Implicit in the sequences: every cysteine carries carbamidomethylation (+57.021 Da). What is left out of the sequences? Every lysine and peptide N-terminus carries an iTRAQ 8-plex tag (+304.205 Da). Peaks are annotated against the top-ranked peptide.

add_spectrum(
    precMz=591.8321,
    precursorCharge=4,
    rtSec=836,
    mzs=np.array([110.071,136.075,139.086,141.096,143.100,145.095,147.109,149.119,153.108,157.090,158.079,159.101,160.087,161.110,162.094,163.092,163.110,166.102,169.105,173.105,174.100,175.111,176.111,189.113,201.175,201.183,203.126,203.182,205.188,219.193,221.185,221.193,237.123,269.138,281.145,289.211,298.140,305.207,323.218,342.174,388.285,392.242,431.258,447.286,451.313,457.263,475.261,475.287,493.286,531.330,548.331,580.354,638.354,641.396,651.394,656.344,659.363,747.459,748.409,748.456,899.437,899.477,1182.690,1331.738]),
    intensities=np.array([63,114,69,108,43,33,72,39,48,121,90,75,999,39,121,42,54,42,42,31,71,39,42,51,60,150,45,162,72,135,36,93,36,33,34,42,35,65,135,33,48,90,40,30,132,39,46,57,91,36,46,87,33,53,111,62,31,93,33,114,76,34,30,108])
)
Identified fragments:
136.075,Imm-Y
298.140,int(PAE)
392.242,b1
451.313,y1
475.287,b2-18
493.286,b2
580.354,y2
638.354,b3-18
651.394,y3
656.344,b3
748.456,y4
899.437,b5
1331.738,b6
Suggested sequence: STYQDKPSTPAEK
How sure: 0.99
PTMs: only the fixed ones
Formula: C83[13C]21H170N25[15N]3O33
Calculated mass: 2363.3101 Da
Precursor error: -4.6 ppm
Matched intensity: 22%
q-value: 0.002
Protein: Calpastatin (Cast, P51125)
Protein positions: 459-471
Organism: Mus musculus
Precursor neutral mass: 2363.299 Da
Stretches of unproven order: Q4-D5, P7-T9

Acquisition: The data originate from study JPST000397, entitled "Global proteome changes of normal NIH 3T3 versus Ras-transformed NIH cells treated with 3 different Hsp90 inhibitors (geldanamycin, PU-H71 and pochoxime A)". In terms of species, the sample is from Mus musculus. Sample details: material: cultured fibroblast cells; time: 24 h treatment; medium: DMEM with 10% fetal bovine serum; mixed in run: normal NIH-3T3 and Ras-transformed NIH-3T3 cells treated with vehicle (DMSO), geldanamycin, PU-H71 or pochoxime A. Protease: trypsin. Acquisition was done on TripleTOF 5600.